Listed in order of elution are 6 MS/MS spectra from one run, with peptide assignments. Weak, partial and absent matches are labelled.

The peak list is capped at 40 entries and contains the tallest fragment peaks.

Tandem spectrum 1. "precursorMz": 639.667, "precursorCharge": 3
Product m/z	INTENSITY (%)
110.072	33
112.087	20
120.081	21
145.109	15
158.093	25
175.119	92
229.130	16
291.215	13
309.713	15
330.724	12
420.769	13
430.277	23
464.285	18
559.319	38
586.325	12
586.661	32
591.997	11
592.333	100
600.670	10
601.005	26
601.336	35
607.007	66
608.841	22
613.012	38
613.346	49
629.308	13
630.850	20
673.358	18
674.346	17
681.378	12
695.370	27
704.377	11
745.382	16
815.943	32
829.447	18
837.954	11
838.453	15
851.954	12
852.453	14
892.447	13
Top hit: [iTRAQ4plex]-SK[iTRAQ4plex]RPT[Phospho]SFADELAAR
Certainty: 55%
Alternative assignments: [iTRAQ4plex]-SK[iTRAQ4plex]RPTS[Phospho]FADELAAR (prob. 40%)
Observed mass: 1915.979 Da
Fragment assignments (top candidate): 175.12 -> y(1), 430.28 -> y(4), 559.32 -> y(5), 674.35 -> y(6), 745.38 -> y(7), 892.45 -> y(8), 330.72 -> b(3)++, 158.09 -> y(1)-NH3, 229.13 -> y(2)-NH3, 420.77 -> b(5)-H3PO4++, 464.29 -> b(6)-H3PO4++, 630.85 -> b(9)-H3PO4++, 695.37 -> b(10)-H3PO4++, 607.01 -> precursor-H3PO4+++, 112.09 -> immonium R-NH3, 120.08 -> immonium F, 145.11 -> intact tag

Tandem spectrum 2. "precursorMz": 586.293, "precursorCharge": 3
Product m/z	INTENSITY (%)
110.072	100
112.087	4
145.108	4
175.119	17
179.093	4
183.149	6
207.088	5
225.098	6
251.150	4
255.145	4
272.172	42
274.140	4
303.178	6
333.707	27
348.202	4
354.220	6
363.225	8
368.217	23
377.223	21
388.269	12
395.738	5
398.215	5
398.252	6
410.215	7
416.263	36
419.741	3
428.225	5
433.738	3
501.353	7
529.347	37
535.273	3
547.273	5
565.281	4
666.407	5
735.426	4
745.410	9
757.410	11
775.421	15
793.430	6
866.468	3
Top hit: [iTRAQ4plex]-ASLLHSMPLHSS[Phospho]PR
Certainty: 90%
Alternative assignments: none
PTMs: an iTRAQ 4-plex tag on the N-terminus and phosphorylation on S12
Calculated mass: 1755.8613 Da
Bond coverage: 7 of 13
Observed mass: 1755.857 Da
Fragment assignments: 175.12 -> y(1), 272.17 -> y(2), 303.18 -> b(2), 416.26 -> b(3), 529.35 -> b(4), 666.41 -> b(5), 333.71 -> b(5)++, 377.22 -> b(6)++, 255.15 -> y(2)-NH3, 428.23 -> y(4)-H3PO4, 565.28 -> y(5)-H3PO4, 775.42 -> y(7)-H3PO4, 398.25 -> b(3)-H2O, 735.43 -> b(6)-H2O, 368.22 -> b(6)-H2O++, 866.47 -> b(7)-H2O, 433.74 -> b(7)-H2O++, 388.27 -> a(3), 501.35 -> a(4), 207.09 -> int. HS-H2O, 225.10 -> int. HS, 251.15 -> int. LH, 348.20 -> int. PLH, 110.07 -> immonium H, 112.09 -> immonium R-NH3, 145.11 -> intact tag

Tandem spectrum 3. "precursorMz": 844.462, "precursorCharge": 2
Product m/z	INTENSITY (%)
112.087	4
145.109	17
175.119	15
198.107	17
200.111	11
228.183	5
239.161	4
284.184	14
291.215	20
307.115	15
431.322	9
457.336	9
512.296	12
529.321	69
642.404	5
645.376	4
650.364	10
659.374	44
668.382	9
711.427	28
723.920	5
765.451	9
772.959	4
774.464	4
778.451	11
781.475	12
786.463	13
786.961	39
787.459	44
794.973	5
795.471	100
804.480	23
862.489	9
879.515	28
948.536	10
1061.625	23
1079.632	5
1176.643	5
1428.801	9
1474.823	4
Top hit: [iTRAQ4plex]-RIDIS[Phospho]PSTFRK[iTRAQ4plex]
Certainty: 99%
Alternative assignments: none
PTMs: an iTRAQ 4-plex tag on the N-terminus, phosphorylation on S5 and an iTRAQ 4-plex tag on K11
Calculated mass: 1686.9062 Da
Bond coverage: 4 of 10
Observed mass: 1686.909 Da
Fragment assignments: 291.22 -> y(1), 879.52 -> y(6), 529.32 -> b(3), 642.40 -> b(4), 765.45 -> y(5)-NH3, 862.49 -> y(6)-NH3, 948.54 -> y(7)-H3PO4, 1061.63 -> y(8)-H3PO4, 1176.64 -> y(9)-H3PO4, 645.38 -> y(10)-H3PO4++, 512.30 -> b(3)-NH3, 711.43 -> b(5)-H3PO4, 650.36 -> b(10)-H3PO4++, 795.47 -> precursor-H3PO4++, 112.09 -> immonium R-NH3, 145.11 -> intact tag

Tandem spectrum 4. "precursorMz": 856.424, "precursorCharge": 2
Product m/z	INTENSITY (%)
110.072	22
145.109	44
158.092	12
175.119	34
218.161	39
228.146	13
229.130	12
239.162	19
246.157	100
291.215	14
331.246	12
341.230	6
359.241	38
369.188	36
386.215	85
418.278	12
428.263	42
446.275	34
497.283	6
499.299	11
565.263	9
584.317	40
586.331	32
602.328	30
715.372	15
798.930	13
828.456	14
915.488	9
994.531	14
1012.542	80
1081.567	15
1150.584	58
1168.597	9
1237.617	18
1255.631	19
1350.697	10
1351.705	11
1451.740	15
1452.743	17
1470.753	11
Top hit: [iTRAQ4plex]-TISSS[Phospho]PSIESLPGGR
Certainty: 95%
Alternative assignments: [iTRAQ4plex]-TISS[Phospho]SPSIESLPGGR (prob. 5%)
PTMs: an iTRAQ 4-plex tag on the N-terminus and phosphorylation on S5
Calculated mass: 1710.8311 Da
Bond coverage: 11 of 14
Observed mass: 1710.833 Da
Fragment assignments (top candidate): 175.12 -> y(1), 386.22 -> y(4), 499.30 -> y(5), 586.33 -> y(6), 715.37 -> y(7), 828.46 -> y(8), 915.49 -> y(9), 1012.54 -> y(10), 246.16 -> b(1), 359.24 -> b(2), 446.28 -> b(3), 158.09 -> y(1)-NH3, 369.19 -> y(4)-NH3, 994.53 -> y(10)-H2O, 1081.57 -> y(11)-H3PO4, 1168.60 -> y(12)-H3PO4, 1255.63 -> y(13)-H3PO4, 341.23 -> b(2)-H2O, 428.26 -> b(3)-H2O, 602.33 -> b(5)-H3PO4, 218.16 -> a(1), 331.25 -> a(2), 418.28 -> a(3), 145.11 -> intact tag

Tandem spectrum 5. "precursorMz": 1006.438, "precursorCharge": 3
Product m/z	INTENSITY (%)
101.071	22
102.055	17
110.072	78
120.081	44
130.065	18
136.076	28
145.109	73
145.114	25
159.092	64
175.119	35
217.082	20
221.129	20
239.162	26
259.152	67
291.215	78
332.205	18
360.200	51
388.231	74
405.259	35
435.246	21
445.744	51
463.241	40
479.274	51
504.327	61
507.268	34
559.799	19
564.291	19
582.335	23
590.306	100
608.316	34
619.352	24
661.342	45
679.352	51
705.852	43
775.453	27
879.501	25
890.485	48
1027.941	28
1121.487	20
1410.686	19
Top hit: [iTRAQ4plex]-NTFTAWS[Phospho]EEDSDYEIDDRDVNK[iTRAQ4plex]
Certainty: 80%
Alternative assignments: [iTRAQ4plex]-NTFTAWSEEDS[Phospho]DYEIDDRDVNK[iTRAQ4plex] (prob. 20%)
Observed mass: 3016.292 Da
Fragment assignments (top candidate): 291.22 -> y(1), 405.26 -> y(2), 504.33 -> y(3), 619.35 -> y(4), 775.45 -> y(5), 388.23 -> y(5)++, 890.49 -> y(6), 445.74 -> y(6)++, 559.80 -> y(8)++, 1410.69 -> y(10), 705.85 -> y(10)++, 259.15 -> b(1), 360.20 -> b(2), 507.27 -> b(3), 608.32 -> b(4), 679.35 -> b(5), 1027.94 -> y(16)-H3PO4++, 590.31 -> b(4)-H2O, 661.34 -> b(5)-H2O, 332.21 -> a(2), 479.27 -> a(3), 102.06 -> immonium E, 120.08 -> immonium F, 136.08 -> immonium Y, 159.09 -> immonium W, 145.11 -> intact tag

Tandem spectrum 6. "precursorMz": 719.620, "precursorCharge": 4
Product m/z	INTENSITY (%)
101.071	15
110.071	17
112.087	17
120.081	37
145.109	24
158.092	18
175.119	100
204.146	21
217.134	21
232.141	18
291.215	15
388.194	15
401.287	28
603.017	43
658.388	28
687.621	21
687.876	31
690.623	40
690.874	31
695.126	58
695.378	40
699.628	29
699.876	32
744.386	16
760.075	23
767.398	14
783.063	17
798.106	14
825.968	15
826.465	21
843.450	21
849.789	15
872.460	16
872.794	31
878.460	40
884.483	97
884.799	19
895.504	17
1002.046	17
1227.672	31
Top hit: [iTRAQ4plex]-SS[Phospho]SLGNSPDRGPLRPFVPEQELLR
Certainty: 45%
Alternative assignments: [iTRAQ4plex]-SSS[Phospho]LGNSPDRGPLRPFVPEQELLR (prob. 30%); [iTRAQ4plex]-SSSLGNS[Phospho]PDRGPLRPFVPEQELLR (prob. 15%)
Observed mass: 2874.451 Da
Fragment assignments (top candidate): 175.12 -> y(1), 401.29 -> y(3), 658.39 -> y(5), 884.48 -> y(7), 1227.67 -> y(10), 825.97 -> y(14)++, 603.02 -> y(15)+++, 232.14 -> b(1), 158.09 -> y(1)-NH3, 895.50 -> y(15)-NH3++, 388.19 -> b(3)-H3PO4, 204.15 -> a(1), 695.13 -> precursor-H3PO4++++, 101.07 -> immonium Q, 112.09 -> immonium R-NH3, 120.08 -> immonium F, 145.11 -> intact tag, 695.38 -> precursor-H3PO4++++ M+1, 826.47 -> y(14)++ M+1

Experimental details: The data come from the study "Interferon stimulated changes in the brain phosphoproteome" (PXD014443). Material from Mus musculus was analysed. Sample conditions: material: primary astrocytes; extract: singly phosphorylated peptides; fraction: 2. The sample was digested using trypsin. Which instrument? Q Exactive.